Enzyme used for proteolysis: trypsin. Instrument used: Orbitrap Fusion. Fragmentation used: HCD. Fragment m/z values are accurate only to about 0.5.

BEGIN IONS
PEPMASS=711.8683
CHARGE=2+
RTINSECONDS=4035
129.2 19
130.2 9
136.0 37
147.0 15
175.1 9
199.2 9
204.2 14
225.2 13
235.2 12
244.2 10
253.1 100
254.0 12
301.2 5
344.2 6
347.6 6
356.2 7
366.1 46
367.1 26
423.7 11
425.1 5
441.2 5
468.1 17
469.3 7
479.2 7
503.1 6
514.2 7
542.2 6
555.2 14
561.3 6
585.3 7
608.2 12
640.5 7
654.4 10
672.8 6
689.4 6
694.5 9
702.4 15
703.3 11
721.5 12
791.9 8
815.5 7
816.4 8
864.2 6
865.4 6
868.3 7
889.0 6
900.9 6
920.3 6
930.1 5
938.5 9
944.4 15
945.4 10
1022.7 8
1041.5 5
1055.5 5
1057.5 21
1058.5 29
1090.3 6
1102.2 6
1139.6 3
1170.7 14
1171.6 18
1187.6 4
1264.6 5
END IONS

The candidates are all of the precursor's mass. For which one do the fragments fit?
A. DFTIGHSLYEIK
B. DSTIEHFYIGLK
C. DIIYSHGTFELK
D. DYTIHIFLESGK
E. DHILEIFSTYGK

Candidate E: DHILEIFSTYGK.

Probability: 99%
Fragment annotation:
y1-H2O: 129.2
imm Y: 136.0
y1: 147.0
y2: 204.2
a2: 225.2
b2-H2O: 235.2
b2: 253.1
b3: 366.1
y4: 468.1
y4 M+1: 469.3
b4: 479.2
y5: 555.2
b5: 608.2
y11²⁺: 654.4
y6: 702.4
b6: 721.5
y7: 815.5
b7: 868.3
y8: 944.4
y8 M+1: 945.4
y9: 1057.5
y10: 1170.7